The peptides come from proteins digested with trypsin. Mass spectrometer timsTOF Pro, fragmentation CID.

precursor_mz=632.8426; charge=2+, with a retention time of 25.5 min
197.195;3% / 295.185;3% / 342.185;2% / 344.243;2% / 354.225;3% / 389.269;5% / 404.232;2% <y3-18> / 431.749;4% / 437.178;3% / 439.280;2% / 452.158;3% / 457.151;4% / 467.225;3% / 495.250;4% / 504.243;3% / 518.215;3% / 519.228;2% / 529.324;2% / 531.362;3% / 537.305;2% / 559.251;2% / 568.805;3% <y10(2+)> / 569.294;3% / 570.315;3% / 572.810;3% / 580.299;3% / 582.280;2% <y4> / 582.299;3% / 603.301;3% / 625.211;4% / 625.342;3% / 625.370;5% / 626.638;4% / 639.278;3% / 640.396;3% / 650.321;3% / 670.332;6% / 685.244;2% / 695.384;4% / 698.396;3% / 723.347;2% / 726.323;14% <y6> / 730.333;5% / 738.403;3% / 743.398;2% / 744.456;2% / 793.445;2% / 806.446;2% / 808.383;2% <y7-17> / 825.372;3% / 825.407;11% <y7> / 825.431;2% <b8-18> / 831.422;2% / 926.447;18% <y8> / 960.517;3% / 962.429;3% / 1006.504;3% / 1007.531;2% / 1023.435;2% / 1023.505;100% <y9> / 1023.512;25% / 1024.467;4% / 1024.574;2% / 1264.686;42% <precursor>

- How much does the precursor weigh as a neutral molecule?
  Mass (neutral) 1263.671 Da, computed as (m/z − 1.00728) × 2.

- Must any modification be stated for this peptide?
  Yes; carbamidomethylation on C8.

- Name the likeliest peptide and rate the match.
  #1 KIPTVGSC[+57.0215]QFK (prob. 98%)

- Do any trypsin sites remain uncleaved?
  After K1; 1 in total.

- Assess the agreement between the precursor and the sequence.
  Calculated m/z 632.8395 implies an error of +4.8 ppm.

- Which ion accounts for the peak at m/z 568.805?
  The annotation at m/z 568.805 is y10(2+), which stands for the last 10 residues (IPTVGSCQFK), charge 2+.

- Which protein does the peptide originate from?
  2S seed storage protein 5 (SESA5, Q9FH31), residues 151 to 161.